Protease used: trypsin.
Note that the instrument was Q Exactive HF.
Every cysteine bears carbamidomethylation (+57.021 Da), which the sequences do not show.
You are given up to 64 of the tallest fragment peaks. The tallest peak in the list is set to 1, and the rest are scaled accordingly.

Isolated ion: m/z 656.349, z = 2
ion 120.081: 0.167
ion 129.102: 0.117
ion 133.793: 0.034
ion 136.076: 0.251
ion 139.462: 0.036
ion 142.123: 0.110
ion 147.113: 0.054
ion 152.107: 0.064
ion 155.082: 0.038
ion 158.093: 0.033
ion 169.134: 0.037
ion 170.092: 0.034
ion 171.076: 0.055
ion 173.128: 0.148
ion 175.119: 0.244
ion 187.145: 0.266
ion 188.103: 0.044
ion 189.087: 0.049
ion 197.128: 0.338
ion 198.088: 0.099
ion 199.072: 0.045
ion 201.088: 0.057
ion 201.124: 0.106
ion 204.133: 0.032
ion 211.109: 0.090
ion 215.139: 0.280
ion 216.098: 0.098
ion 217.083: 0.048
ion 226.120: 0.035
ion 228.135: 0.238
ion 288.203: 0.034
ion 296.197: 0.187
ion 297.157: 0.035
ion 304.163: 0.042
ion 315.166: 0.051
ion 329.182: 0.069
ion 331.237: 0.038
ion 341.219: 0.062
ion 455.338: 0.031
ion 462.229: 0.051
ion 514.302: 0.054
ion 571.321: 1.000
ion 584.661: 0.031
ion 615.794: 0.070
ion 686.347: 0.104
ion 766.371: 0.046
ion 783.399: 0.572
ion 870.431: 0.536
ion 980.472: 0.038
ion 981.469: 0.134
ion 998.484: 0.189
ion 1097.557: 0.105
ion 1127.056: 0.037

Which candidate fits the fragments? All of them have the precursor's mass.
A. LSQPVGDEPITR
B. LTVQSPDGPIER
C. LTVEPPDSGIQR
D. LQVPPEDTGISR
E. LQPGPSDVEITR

(B)
A count of matched b and y ions gives 3 for A, 10 for B, 4 for C, 2 for D and 1 for E.

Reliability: near certain, 99%
Labelled peaks: 155.082 [internal GP]; 158.093 [y1-NH3]; 173.128 [internal TV-CO]; 175.119 [y1]; 187.145 [a2]; 188.103 [internal QS-CO]; 197.128 [b2-H2O]; 198.088 [internal QS-H2O]; 201.124 [internal TV]; 215.139 [b2]; 216.098 [internal QS]; 228.135 [internal VQ]; 296.197 [b3-H2O]; 297.157 [internal VQS-H2O]; 304.163 [y2]; 315.166 [internal VQS]; 329.182 [internal TVQ]; 514.302 [y4]; 571.321 [y5]; 686.347 [y6]; 766.371 [y7-NH3]; 783.399 [y7]; 870.431 [y8]; 980.472 [y9-H2O]; 981.469 [y9-NH3]; 998.484 [y9]; 1097.557 [y10]